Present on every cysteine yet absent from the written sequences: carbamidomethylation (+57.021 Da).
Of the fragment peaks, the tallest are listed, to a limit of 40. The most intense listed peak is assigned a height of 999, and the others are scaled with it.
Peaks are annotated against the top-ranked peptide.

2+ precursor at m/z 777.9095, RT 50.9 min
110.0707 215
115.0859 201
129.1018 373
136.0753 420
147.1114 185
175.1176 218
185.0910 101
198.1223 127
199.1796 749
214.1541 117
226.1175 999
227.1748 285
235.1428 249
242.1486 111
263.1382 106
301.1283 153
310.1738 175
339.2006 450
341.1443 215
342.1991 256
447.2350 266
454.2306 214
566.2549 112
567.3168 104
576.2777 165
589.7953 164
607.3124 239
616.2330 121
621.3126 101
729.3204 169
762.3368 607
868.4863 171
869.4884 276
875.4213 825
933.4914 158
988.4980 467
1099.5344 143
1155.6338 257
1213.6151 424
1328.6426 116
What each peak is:
mz,ion
147.1114,y1 +K
310.1738,y2 +Y
447.2350,y3 +H
576.2777,y4 +E
762.3368,y6 +GE
875.4213,y7 +I
988.4980,y8 +I
1213.6151,y10 +PQ
607.3124,y10++
1328.6426,y11 +D
227.1748,b2 +IL
342.1991,b3 +D
567.3168,b5 +PQ
129.1018,y1-H2O
1099.5344,y9-NH3
199.1796,a2
198.1223,internal PQ-CO
214.1541,internal QI-CO
226.1175,internal PQ
242.1486,internal QI
301.1283,internal HY
339.2006,internal PQI
341.1443,internal DPQ
454.2306,internal LDPQ
110.0707,immonium H
136.0753,immonium Y
Possible sequences:
#1 ILDPQIIGEEHYK (99%)
Modifications: none
Calculated monoisotopic mass: 1553.8090 Da
Matched intensity: 78%
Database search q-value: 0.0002
From protein: ATP synthase subunit beta (atpD, A0A0K2G7Z8)
Protein positions: 360-372
Organism: Nitrospira moscoviensis
Measured neutral mass: 1553.804 Da

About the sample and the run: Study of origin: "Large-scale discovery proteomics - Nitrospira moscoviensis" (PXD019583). The origin of the sample is Nitrospira moscoviensis. Conditions of this sample: run type: fraction series; strain: M-1; genome: NZ_CP011801.1; material: cells; medium: NOB mineral salts medium with nitrite; setting: membrane bioreactor, steady state; extract: soluble protein fraction, high pH reversed-phase fractionated; fraction: high pH fraction 3. The enzyme used for digestion was trypsin. Recorded on Q Exactive.